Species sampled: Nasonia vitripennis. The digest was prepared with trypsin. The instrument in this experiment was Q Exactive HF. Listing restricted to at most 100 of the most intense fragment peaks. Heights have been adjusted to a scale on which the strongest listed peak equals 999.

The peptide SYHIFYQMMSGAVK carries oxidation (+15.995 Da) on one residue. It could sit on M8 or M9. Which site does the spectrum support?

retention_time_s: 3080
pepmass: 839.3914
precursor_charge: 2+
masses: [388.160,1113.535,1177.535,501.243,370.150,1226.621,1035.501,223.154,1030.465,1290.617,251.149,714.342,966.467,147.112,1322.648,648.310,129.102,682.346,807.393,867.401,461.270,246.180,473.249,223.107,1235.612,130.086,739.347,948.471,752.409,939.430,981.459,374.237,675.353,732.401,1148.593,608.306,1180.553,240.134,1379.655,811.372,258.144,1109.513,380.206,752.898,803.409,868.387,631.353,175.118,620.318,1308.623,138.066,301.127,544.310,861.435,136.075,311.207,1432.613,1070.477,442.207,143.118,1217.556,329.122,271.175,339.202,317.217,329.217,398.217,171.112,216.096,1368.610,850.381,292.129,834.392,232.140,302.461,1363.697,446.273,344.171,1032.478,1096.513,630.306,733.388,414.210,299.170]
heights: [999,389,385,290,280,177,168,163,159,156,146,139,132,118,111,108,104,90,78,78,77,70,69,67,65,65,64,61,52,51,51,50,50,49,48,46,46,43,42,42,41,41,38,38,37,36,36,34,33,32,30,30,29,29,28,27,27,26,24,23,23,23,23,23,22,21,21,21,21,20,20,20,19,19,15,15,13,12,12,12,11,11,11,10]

Placement on M9 fits y6 at 608.306 and b8 at 1070.477; placement on M8 does not. M9 is the site: SYHIFYQMM[Oxidation]SGAVK.

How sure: almost certain
Fragment annotation: 129.102 is y1-H2O, 130.086 is y1-NH3, 136.075 is Y immonium, 143.118 is int(AV-CO), 147.112 is y1, 171.112 is int(AV), 216.096 is int(SGA), 223.107 is a2, 223.154 is int(HI-CO), 246.180 is y2, 251.149 is int(HI), 292.129 is int(YQ), 301.127 is int(YH), 317.217 is y3, 370.150 is b3-H2O, 374.237 is y4, 388.160 is b3, 398.217 is int(HIF), 414.210 is int(YHI), 461.270 is y5, 473.249 is a4, 501.243 is b4, 544.310 is y6-CH4SO, 608.306 is y6, 620.318 is a5, 630.306 is b5-H2O, 648.310 is b5, 682.346 is y12-CH4SO^2, 714.342 is y12^2, 739.347 is y7, 803.409 is y8-CH4SO, 807.393 is precursor-CH4SO^2, 811.372 is b6, 850.381 is y8-NH3, 867.401 is y8, 939.430 is b7, 966.467 is y9-CH4SO, 1030.465 is y9, 1070.477 is b8, 1113.535 is y10-CH4SO, 1177.535 is y10, 1226.621 is y11-CH4SO, 1290.617 is y11